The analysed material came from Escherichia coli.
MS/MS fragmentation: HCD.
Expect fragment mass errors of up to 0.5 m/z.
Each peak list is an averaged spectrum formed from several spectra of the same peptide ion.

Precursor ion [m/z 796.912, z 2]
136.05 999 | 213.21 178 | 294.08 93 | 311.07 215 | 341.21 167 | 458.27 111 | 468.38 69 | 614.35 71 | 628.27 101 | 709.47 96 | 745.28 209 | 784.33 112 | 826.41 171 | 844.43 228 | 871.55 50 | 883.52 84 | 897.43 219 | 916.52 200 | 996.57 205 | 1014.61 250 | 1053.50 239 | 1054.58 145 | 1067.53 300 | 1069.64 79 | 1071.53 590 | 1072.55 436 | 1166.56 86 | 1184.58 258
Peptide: LGVGSDDTVAVGIVYQ
Chance of being right: 90%
Molecular formula: C70H113N17O25; Theoretical neutral mass: 1591.8094 Da; Intensity explained: 68%; Protein match: Outer membrane porin F (ompF, P02931); Position in protein: 346-361; Species: Escherichia coli
Peaks accounted for:
immonium Y 136.05
b8 745.28
b9-H2O 826.41
b9 844.43
b10-H2O 897.43
b11-H2O 996.57
b11 1014.61
b12-H2O 1053.50
b12-H2O isotope 1054.58
b12 1071.53
b12 isotope 1072.55
b13-H2O 1166.56
b13 1184.58